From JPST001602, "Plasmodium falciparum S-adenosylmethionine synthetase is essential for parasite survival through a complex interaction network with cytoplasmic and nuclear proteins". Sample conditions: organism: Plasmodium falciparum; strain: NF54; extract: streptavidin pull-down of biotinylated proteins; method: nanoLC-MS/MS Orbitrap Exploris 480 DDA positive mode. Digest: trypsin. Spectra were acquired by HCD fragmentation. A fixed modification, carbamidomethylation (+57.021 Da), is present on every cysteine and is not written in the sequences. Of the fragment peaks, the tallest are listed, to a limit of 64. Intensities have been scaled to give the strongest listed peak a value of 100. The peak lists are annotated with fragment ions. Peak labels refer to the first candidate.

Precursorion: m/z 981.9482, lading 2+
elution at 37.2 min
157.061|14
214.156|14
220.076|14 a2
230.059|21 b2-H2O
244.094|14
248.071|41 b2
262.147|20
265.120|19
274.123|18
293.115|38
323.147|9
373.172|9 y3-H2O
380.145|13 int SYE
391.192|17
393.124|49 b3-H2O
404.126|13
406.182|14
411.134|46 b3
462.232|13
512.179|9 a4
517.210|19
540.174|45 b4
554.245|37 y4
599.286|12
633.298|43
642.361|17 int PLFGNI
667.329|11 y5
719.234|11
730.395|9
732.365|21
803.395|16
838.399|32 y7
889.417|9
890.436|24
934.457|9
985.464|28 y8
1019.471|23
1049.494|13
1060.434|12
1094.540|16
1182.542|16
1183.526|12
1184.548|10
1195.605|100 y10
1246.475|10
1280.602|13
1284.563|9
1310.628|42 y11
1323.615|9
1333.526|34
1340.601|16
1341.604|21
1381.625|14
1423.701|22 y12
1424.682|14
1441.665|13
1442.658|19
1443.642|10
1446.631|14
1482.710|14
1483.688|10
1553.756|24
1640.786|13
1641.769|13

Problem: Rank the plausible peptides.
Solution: CSYEIDPLFGNIYEDK - confident, 99%

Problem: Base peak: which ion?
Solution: The identity of the m/z 1195.605 peak is y10: the last 10 residues (PLFGNIYEDK), charge 1+.

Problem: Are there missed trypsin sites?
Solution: The peptide contains none.

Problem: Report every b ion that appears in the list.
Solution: b2, b3 and b4.

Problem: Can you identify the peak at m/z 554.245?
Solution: It is y4 at m/z 554.245: the last 4 residues (YEDK), charge 1+.